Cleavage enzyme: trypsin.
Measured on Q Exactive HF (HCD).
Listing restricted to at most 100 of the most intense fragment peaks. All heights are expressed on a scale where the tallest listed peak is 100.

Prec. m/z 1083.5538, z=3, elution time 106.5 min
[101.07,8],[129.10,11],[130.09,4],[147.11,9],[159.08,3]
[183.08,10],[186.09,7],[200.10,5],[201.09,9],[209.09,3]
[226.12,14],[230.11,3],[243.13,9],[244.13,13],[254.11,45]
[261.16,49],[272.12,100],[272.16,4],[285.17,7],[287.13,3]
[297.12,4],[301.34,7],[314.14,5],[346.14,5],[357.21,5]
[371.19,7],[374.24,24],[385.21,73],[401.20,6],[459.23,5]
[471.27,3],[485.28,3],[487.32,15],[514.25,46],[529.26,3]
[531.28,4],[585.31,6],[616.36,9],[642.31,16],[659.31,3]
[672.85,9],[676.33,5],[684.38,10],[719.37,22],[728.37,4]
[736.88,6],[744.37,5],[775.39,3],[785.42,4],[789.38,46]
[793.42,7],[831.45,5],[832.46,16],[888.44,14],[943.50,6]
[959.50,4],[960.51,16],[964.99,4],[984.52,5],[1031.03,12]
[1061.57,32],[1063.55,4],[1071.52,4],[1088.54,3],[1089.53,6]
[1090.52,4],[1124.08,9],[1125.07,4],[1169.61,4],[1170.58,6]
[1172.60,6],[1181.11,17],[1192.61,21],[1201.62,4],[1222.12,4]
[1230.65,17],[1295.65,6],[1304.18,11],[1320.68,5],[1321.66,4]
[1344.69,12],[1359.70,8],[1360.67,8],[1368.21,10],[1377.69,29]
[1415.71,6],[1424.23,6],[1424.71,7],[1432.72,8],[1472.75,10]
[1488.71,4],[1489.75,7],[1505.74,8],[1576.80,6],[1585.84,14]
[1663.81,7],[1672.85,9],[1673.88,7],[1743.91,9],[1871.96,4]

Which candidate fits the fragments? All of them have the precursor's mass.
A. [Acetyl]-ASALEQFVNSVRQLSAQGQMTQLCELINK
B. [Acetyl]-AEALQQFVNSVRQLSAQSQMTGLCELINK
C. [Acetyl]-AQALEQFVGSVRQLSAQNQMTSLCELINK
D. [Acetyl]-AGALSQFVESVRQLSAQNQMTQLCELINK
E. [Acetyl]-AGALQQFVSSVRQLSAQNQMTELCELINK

Option A. Count the b and y ions that match: 41 for A, 8 for B, 10 for C, 14 for D and 8 for E.

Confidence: confident
Assigned peaks: Imm-Q = 101.07, y1-H2O+ = 129.10, y1-NH3+ = 130.09, y1+ = 147.11, int(SA) = 159.08, b2-H2O+ = 183.08, int(QG) = 186.09, int(AQ) = 200.10, b2+ = 201.09, int(TQ) = 230.11, int(LE) = 243.13, a3+ = 244.13, b3-H2O+ = 254.11, y2+ = 261.16, b3+ = 272.12, int(RQ) = 285.17, int(SAQ) = 287.13, int(LCE) = 346.14, y3-NH3+ = 357.21, int(LEQ) = 371.19, y3+ = 374.24, b4+ = 385.21, int(SALE) = 401.20, int(LCEL) = 459.23, int(SVRQ) = 471.27, int(RQLS) = 485.28, y4+ = 487.32, b5+ = 514.25, y9++ = 531.28, y5+ = 616.36, b6+ = 642.31, b12++ = 672.85, y6+ = 719.37, b13-NH3++ = 728.37, b13++ = 736.88, y13-H2O++ = 744.37, b7+ = 789.38, b14++ = 793.42, y7+ = 832.46, b8+ = 888.44, y8-NH3+ = 943.50, y8+ = 960.51, b18++ = 964.99, y18++ = 1031.03, y9+ = 1061.57, b10-H2O+ = 1071.52, b10+ = 1089.53, y20++ = 1124.08, b11-H2O+ = 1170.58, y21-NH3++ = 1172.60, y21++ = 1181.11, y10+ = 1192.61, y22-NH3++ = 1222.12, y22++ = 1230.65, y23-NH3++ = 1295.65, y23++ = 1304.18, y11+ = 1320.68, b12+ = 1344.69, y24-NH3++ = 1359.70, y12-NH3+ = 1360.67, y24++ = 1368.21, y12+ = 1377.69, y25-NH3++ = 1424.23, y25++ = 1432.72, b13+ = 1472.75, y13-NH3+ = 1488.71, y13+ = 1505.74, y14+ = 1576.80, b14+ = 1585.84, y15+ = 1663.81, b15+ = 1672.85, b16+ = 1743.91, b17+ = 1871.96